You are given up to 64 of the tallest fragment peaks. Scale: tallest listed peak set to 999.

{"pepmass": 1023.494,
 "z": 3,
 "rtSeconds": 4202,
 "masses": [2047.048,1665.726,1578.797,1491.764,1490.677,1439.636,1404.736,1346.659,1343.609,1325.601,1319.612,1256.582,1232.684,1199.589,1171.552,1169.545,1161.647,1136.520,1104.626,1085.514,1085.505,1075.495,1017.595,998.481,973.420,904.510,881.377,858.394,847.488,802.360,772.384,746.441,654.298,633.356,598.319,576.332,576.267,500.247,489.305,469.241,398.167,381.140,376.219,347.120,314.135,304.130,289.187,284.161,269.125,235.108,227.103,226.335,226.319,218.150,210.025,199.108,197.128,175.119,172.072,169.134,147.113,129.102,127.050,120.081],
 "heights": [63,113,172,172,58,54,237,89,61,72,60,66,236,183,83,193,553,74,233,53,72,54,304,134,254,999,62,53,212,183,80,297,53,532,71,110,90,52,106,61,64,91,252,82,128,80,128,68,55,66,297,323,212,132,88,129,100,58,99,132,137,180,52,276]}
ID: GNPESSGKTDPVSSFSSGDAGSLGTLGSLSAAK
ID confidence: 99%
PTMs: none
Molecular formula: C127H206N36O52
Theoretical neutral mass: 3067.4582 Da
Bond coverage: 25 of 32
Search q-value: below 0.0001
Species: Rattus norvegicus
Precursor neutral mass: 3067.460 Da
Stretches of unproven order: G1-N2, S5-T9, P11-V12, G18-D19
Fragment matches: 904.510 = y10; 1161.647 = y13; 633.356 = y7; 1017.595 = y11; 746.441 = y8; 227.103 = int(PE); 120.081 = imm(F); 973.420 = b10; 376.219 = y4; 1404.736 = y16; 1232.684 = y14; 1104.626 = y12; 847.488 = y9; 1169.545 = b12; 129.102 = y1-H2O; 1491.764 = y17; 1578.797 = y18; 147.113 = y1; 218.150 = y2; 169.134 = int(PV-CO); 199.108 = int(PE-CO); 289.187 = y3; 314.135 = int(PES); 576.332 = y6; 489.305 = y5; 197.128 = int(PV); 172.072 = b2; 381.140 = b4-NH3; 576.267 = b12-H2O^2+; 347.120 = int(SSGD); 1325.601 = b14-H2O; 284.161 = int(PVS); 1256.582 = b13; 235.108 = int(SF); 398.167 = b4; 1343.609 = b14; 1490.677 = b15; 269.125 = b3; 858.394 = b9

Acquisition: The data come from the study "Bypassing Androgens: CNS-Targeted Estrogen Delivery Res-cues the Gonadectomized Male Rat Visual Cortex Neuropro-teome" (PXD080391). The sample was sourced from Rattus norvegicus. Recorded for this sample: strain: Brown Norway; material: visual cortex. The peptides come from proteins digested with trypsin. Spectra from Orbitrap Exploris 480.